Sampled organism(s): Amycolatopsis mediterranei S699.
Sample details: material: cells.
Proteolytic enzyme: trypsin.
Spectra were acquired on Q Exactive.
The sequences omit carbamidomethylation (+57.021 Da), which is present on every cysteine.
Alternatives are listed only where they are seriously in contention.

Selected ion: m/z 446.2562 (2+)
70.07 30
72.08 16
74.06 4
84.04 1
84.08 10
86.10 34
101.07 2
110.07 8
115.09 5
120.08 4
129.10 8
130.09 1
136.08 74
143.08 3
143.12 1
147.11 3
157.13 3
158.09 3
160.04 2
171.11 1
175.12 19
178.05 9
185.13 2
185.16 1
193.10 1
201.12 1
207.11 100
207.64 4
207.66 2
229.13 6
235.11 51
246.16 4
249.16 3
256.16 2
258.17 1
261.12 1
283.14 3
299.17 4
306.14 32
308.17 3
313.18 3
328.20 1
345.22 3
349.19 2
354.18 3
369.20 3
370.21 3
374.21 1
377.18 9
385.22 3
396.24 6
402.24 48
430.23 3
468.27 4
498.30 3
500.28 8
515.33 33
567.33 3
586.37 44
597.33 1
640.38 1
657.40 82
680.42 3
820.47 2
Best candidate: AYAAIGVAR
P(correct): 99%
Alternatives: none close
Precursor mass error: +0.5 ppm
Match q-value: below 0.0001
Protein match: Probable 5-dehydro-4-deoxyglucarate dehydratase (RAM_30640, A0A9R0P1J7)
Protein positions: 205-213
Taxon: Amycolatopsis mediterranei
Fragment matches: 175.12 = y1, 246.16 = y2, 345.22 = y3, 402.24 = y4, 515.33 = y5, 258.17 = y5^2, 586.37 = y6, 657.40 = y7, 820.47 = y8, 235.11 = b2, 306.14 = b3, 377.18 = b4, 158.09 = y1-17, 229.13 = y2-17, 328.20 = y3-17, 385.22 = y4-17, 498.30 = y5-17, 640.38 = y7-17, 207.11 = a2, 349.19 = a4, 115.09 = AA-28 internal, 143.08 = AA internal, 143.12 = IG-28 internal, 157.13 = AI-28 internal, 171.11 = IG internal, 185.13 = AI internal, 256.16 = AAI internal, 72.08 = V immonium, 86.10 = L/I immonium, 136.08 = Y immonium
Probable second peptide in the scan: RAPAPYLVVHGR [z=3] - 369.20 = y3, 396.24 = b4, 468.27 = y4, 567.33 = y5, 680.42 = y6